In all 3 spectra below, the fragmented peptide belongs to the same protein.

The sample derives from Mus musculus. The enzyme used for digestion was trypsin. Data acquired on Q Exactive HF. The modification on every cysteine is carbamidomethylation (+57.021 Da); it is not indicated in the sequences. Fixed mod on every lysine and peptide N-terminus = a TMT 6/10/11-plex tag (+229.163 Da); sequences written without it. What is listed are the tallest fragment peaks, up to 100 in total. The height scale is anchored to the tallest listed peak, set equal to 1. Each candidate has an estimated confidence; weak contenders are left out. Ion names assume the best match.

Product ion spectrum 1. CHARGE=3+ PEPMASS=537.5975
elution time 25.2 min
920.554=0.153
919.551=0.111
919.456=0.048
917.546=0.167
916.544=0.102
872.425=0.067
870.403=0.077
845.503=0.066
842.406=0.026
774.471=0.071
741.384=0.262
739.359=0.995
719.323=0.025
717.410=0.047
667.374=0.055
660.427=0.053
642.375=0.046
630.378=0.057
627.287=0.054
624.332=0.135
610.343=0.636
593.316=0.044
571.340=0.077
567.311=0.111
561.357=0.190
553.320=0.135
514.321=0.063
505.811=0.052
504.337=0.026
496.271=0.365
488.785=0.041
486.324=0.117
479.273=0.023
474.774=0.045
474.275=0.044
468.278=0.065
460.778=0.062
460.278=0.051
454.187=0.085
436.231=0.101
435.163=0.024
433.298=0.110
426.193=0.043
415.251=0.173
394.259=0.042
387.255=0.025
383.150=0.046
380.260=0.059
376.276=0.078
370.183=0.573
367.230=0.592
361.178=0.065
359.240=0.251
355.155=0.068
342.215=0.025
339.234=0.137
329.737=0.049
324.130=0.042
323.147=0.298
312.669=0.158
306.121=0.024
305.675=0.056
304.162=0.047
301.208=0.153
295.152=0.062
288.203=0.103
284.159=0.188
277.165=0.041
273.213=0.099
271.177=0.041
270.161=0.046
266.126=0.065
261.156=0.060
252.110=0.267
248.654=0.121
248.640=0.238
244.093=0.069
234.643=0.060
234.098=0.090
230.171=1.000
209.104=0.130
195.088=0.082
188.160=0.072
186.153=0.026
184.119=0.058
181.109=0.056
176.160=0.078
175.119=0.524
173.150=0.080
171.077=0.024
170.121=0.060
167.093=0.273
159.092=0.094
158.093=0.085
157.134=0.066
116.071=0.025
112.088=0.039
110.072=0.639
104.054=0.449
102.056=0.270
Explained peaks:
* 102.056 = immonium E
* 104.054 = immonium M
* 110.072 = immonium H
* 112.088 = immonium R-NH3
* 158.093 = y1-NH3
* 167.093 = int GH-CO
* 175.119 = y1
* 181.109 = int HA-CO
* 184.119 = b1(2+)
* 195.088 = int GH
* 209.104 = int HA
* 230.171 = intact tag
* 244.093 = int AGD
* 248.640 = b2(2+)
* 248.654 = y4(2+)
* 252.110 = int GGH
* 266.126 = int GHA
* 271.177 = y2-NH3
* 277.165 = y5(2+)
* 284.159 = b3(2+)
* 288.203 = y2
* 305.675 = y6(2+)
* 312.669 = b4(2+)
* 323.147 = int GGHA
* 339.234 = a1
* 342.215 = y3-NH3
* 359.240 = y3
* 361.178 = b5-H2O(2+)
* 367.230 = b1
* 370.183 = b5(2+)
* 383.150 = int MGGH
* 468.278 = a2
* 479.273 = y4-NH3
* 496.271 = b2
* 553.320 = y5
* 567.311 = b3
* 593.316 = y6-NH3
* 610.343 = y6
* 624.332 = b4
* 739.359 = b5
* 741.384 = y7
* 842.406 = a6
* 870.403 = b6
* 872.425 = y8
Rank 1: HEAGDMMGGHAIR
Probability: 0.99
Other contenders: none

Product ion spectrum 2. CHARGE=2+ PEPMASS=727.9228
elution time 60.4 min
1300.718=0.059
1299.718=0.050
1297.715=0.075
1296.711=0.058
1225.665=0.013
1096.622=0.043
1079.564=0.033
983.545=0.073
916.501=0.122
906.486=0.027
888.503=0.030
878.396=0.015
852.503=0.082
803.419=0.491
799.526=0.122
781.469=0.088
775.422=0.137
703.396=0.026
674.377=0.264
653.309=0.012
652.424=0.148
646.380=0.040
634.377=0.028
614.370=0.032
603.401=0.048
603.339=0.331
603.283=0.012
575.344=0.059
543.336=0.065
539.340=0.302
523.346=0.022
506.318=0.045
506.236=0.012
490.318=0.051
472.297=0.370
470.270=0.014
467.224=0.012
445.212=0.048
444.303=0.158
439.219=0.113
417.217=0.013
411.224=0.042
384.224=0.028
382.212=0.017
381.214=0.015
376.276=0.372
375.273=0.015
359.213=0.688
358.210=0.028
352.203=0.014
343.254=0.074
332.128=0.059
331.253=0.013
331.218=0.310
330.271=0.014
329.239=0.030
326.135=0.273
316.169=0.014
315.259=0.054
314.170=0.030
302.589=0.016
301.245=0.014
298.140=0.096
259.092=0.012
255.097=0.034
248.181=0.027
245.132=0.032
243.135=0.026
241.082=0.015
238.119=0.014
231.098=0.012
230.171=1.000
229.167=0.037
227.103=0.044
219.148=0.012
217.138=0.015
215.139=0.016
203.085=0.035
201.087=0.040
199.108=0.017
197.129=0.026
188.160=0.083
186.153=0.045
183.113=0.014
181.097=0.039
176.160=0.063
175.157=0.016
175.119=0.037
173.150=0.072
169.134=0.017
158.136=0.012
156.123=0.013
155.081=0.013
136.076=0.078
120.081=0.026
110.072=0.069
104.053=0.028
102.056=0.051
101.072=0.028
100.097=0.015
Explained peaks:
* 102.056 = immonium E
* 104.053 = immonium M
* 136.076 = immonium Y
* 201.087 = int AE
* 203.085 = int MA
* 215.139 = int EI-CO
* 217.138 = int IM-CO
* 230.171 = intact tag
* 243.135 = int EI
* 245.132 = int IM
* 314.170 = int AEI
* 316.169 = int IMA
* 331.218 = a1
* 332.128 = int MAE
* 359.213 = b1
* 376.276 = y1
* 444.303 = a2
* 445.212 = int IMAE
* 472.297 = b2
* 539.340 = y2
* 575.344 = a3
* 603.339 = b3
* 646.380 = a4
* 652.424 = y3
* 674.377 = b4
* 775.422 = a5
* 781.469 = y4
* 803.419 = b5
* 852.503 = y5
* 888.503 = a6
* 916.501 = b6
* 983.545 = y6
* 1079.564 = b7
* 1096.622 = y7
Rank 1: EIMAEIYK
Probability: 0.99
Other contenders: none

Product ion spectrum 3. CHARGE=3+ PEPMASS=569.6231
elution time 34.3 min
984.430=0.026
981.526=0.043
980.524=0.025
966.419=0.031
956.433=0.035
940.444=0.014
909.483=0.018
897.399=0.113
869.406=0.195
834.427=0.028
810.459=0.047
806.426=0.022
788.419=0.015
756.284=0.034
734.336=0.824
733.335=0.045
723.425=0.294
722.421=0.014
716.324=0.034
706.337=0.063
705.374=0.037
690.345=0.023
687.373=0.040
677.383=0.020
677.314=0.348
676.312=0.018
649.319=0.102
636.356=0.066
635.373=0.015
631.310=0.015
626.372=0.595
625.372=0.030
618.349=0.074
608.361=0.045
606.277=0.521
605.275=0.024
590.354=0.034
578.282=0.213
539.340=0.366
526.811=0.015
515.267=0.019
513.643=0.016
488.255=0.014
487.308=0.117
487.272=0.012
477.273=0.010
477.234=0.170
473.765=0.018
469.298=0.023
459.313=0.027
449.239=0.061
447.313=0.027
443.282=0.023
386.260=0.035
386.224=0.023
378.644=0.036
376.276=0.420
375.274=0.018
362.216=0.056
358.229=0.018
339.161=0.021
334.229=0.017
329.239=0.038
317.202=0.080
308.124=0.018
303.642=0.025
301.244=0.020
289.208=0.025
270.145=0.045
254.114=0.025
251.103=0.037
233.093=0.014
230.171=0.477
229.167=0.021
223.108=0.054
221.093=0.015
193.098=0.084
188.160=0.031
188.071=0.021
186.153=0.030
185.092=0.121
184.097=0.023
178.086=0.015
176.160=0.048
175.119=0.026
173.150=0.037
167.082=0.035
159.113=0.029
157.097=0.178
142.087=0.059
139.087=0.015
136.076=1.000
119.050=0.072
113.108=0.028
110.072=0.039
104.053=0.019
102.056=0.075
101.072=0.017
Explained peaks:
* 102.056 = immonium E
* 136.076 = immonium Y
* 157.097 = int SP-CO
* 167.082 = int SP-H2O
* 185.092 = int SP
* 193.098 = int GY-CO
* 221.093 = int GY
* 223.108 = int YS-CO
* 230.171 = intact tag
* 233.093 = int YS-H2O
* 251.103 = int YS
* 289.208 = a1
* 308.124 = int GYS
* 317.202 = b1
* 362.216 = y4(2+)
* 376.276 = y1
* 449.239 = a2
* 477.234 = b2
* 539.340 = y2
* 578.282 = a3
* 606.277 = b3
* 608.361 = y3-H2O
* 626.372 = y3
* 649.319 = a4
* 677.314 = b4
* 706.337 = a5
* 716.324 = b5-H2O
* 723.425 = y4
* 734.336 = b5
* 810.459 = y5
* 869.406 = a6
* 897.399 = b6
* 956.433 = a7
* 966.419 = b7-H2O
* 984.430 = b7
Rank 1: SCEAGYSPSYK
Probability: 0.99
Other contenders: none

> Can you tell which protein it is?
Cathepsin B (Ctsb, P10605).

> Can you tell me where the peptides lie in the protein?
SCEAGYSPSYK (210-220), EIMAEIYK (238-245), HEAGDMMGGHAIR (269-281).

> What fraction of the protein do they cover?
In residues: 32 of 339, or 9%.